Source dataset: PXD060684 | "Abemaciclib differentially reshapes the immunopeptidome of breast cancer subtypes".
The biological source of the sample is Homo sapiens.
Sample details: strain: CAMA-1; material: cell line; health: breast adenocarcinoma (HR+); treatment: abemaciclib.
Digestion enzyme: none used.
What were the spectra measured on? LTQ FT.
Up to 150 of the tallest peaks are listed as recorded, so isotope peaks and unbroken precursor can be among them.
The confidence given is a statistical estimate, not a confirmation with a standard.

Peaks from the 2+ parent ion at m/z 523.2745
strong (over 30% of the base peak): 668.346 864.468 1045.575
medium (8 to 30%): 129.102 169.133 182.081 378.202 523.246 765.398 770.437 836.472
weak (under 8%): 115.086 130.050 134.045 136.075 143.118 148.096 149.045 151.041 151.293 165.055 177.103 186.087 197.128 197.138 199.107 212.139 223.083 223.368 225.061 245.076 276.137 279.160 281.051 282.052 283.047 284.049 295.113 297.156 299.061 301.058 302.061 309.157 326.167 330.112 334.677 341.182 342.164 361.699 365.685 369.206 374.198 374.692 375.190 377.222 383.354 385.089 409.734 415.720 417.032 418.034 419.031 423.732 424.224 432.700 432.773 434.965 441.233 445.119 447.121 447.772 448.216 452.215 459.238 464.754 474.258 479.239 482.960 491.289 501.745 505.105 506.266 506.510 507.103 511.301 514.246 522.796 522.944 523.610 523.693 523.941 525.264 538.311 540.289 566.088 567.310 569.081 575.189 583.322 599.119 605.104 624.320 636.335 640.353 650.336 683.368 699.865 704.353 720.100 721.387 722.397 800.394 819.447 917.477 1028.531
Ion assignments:
y1 +Y	182.081
y3 +PV	378.202
y6 +PTQ	704.353
b2 +GQ	186.087
b5 +RPT	540.289
b6 +Q	668.346
b6++	334.677
b7 +P	765.398
b8 +V	864.468
b6-H2O	650.336
b6-NH3++	326.167
b7-H2O++	374.198
b7-NH3++	374.692
b8-H2O++	423.732
b8-NH3++	424.224
a6	640.353
a8	836.472
immonium Y	136.075
b7-NH3++ 13C	375.190
ID: GQRPTQPVY, 99%
PTMs: none
Molecular formula: C46H72N14O14
Calculated mass: 1044.5352 Da
Precursor error: -0.8 ppm
Protein match: Nonsense-mediated mRNA decay factor SMG9 (SMG9, Q9H0W8)
Protein positions: 139-147
Protein's organism: Homo sapiens
Measured neutral mass: 1044.534 Da
Stretches of unproven order: G1-Q2, P4-T5